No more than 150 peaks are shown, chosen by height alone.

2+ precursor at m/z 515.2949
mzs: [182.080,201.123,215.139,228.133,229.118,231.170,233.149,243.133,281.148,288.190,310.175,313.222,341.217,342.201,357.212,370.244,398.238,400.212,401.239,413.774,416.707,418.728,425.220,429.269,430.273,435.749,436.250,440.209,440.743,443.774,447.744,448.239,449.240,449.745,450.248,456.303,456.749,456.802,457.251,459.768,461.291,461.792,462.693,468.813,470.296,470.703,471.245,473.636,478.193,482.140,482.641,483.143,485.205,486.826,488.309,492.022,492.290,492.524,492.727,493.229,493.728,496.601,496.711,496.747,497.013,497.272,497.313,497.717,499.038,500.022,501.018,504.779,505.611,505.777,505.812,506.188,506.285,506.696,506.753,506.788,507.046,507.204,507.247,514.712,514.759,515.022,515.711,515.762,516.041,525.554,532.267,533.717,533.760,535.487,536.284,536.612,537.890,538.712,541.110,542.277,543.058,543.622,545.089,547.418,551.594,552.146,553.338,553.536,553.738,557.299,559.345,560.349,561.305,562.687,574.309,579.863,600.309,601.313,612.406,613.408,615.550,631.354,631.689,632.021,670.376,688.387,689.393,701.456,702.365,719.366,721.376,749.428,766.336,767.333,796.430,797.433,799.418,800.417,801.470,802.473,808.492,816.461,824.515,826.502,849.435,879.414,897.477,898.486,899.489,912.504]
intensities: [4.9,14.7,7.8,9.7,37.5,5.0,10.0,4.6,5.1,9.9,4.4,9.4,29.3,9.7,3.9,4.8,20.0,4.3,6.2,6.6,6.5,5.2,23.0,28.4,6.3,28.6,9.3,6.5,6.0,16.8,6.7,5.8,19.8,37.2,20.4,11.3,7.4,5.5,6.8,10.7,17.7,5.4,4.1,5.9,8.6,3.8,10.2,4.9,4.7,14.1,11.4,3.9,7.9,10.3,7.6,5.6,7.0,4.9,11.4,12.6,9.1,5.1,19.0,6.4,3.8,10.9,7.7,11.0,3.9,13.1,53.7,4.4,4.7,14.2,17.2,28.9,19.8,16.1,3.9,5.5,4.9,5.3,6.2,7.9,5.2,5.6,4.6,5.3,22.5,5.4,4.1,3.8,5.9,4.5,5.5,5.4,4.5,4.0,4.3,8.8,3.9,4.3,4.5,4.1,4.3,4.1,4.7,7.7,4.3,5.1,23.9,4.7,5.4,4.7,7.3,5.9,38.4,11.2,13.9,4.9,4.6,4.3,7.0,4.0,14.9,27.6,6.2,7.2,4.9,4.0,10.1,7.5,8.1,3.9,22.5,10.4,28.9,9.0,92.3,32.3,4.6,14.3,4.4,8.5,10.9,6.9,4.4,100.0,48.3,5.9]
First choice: VELEAKEVL
Match confidence: confident, 99%
Competing matches: -
Mods: none | Chemical formula: C46H80N10O16 | Mass error: -0.1 ppm | Backbone bonds with an ion: 7 of 8 | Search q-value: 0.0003 | Protein match: Kinectin (KTN1, Q86UP2) | Position in protein: 1068-1076 | Protein's organism: Homo sapiens | Stretches of unproven order: V1-E2
Fragment matches: 898.486: b8; 801.470: y7; 899.489: b8 M+1; 229.118: b2; 449.745: b8^2+; 802.473: y7 M+1; 799.418: b7; 688.387: y6; 559.345: y5; 450.248: b8^2+ M+1; 506.285: precursor-H2O^2+; 670.376: b6; 201.123: a2; 471.245: b4; 342.201: b3; 800.417: b7 M+1; 542.277: b5; 470.296: y4-H2O; 488.309: y4; 401.239: y7^2+; 689.393: y6 M+1; 440.743: b8-H2O^2+; 912.504: y8-H2O; 506.788: precursor-H2O^2+ M+1; 231.170: y2; 560.349: y5 M+1; 400.212: b7^2+; 357.212: internal KEV

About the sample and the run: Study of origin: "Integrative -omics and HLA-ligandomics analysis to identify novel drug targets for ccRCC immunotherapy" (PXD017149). Biological source: Homo sapiens. Experimental condition: material: tumor tissue; clinical group: clear cell renal cell carcinoma; extract: HLA class I peptides (W6/32 immunoprecipitation). The workflow contained no protease digestion step. The spectra come from LTQ Orbitrap, and fragmentation was by CID.